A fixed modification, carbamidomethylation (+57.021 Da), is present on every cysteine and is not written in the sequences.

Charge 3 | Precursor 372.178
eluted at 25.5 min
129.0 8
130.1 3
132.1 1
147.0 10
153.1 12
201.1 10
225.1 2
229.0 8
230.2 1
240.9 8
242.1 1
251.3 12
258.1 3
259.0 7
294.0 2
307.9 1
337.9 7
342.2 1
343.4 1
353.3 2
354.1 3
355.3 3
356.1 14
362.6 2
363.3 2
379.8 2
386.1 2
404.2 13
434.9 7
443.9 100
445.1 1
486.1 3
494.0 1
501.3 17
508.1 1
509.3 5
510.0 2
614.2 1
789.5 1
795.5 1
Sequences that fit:
  PMPCKPPCK (99%)
PTMs: only the fixed ones; Theoretical neutral mass: 1113.5133 Da; Share of listed intensity explained: 71%; Bonds covered: 6 of 8; Source protein: Spider venom protein (NPIL_327901, A0A8X6UKS0); Taxon: Nephila pilipes; Measured neutral mass: 1113.512 Da; Specificity: one end was not made by the enzyme; Order taken from the database: P3-C4, P7-C8
Peak labels:
129.0 8 (y1-H2O+)
130.1 3 (unknown)
132.1 1 (unknown)
147.0 10 (y1+)
153.1 12 (unknown)
201.1 10 (a2+)
225.1 2 (unknown)
229.0 8 (b2+)
230.2 1 (unknown)
240.9 8 (unknown)
242.1 1 (unknown)
251.3 12 (y4++)
258.1 3 (unknown)
259.0 7 (unknown)
294.0 2 (unknown)
307.9 1 (unknown)
337.9 7 (unknown)
342.2 1 (unknown)
343.4 1 (unknown)
353.3 2 (unknown)
354.1 3 (unknown)
355.3 3 (unknown)
356.1 14 (b6++)
362.6 2 (unknown)
363.3 2 (unknown)
379.8 2 (unknown)
386.1 2 (unknown)
404.2 13 (y3+)
434.9 7 (unknown)
443.9 100 (y7++)
445.1 1 (unknown)
486.1 3 (b4+)
494.0 1 (unknown)
501.3 17 (y4+)
508.1 1 (unknown)
509.3 5 (y8++)
510.0 2 (unknown)
614.2 1 (unknown)
789.5 1 (unknown)
795.5 1 (unknown)

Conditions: The material is from Nephila pilipes. Sample details: material: dragline silk. Proteolytic enzyme: trypsin. The mass spectrometer was LTQ Orbitrap. Fragment masses are of low resolution, good to about 0.5 m/z.